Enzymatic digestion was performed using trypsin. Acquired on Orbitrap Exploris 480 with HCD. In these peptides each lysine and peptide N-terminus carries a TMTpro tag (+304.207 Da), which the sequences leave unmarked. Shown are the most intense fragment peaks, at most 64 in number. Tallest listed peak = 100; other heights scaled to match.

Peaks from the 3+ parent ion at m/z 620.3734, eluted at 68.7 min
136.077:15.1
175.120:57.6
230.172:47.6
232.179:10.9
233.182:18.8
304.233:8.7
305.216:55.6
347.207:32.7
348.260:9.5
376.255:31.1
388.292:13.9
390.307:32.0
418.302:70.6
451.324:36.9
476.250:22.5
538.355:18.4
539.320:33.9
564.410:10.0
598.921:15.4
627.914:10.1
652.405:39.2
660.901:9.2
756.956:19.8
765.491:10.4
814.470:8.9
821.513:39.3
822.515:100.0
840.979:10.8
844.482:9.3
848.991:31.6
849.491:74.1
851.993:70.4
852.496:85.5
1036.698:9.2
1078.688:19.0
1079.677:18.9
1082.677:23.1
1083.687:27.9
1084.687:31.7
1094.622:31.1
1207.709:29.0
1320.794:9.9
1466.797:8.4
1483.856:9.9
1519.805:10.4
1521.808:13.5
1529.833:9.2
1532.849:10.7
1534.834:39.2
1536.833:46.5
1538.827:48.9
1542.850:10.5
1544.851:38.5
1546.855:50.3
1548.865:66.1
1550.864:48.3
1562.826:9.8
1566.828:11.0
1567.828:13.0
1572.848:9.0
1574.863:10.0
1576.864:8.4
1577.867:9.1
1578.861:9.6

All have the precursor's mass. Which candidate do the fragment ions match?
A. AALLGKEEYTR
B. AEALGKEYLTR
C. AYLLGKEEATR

Chosen: C (AYLLGKEEATR). b and y ion matches: 3 for A, 3 for B and 15 for C.

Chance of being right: 99%
Labelled peaks: 136.077 (imm. Y), 175.120 (y1), 305.216 (whole tag), 347.207 (y3), 348.260 (a1), 376.255 (b1), 476.250 (y4), 539.320 (b2), 627.914 (b6²⁺), 652.405 (b3), 660.901 (y9²⁺), 756.956 (b8²⁺), 765.491 (b4), 822.515 (b5), 1094.622 (y7), 1207.709 (y8), 1320.794 (y9), 1483.856 (y10)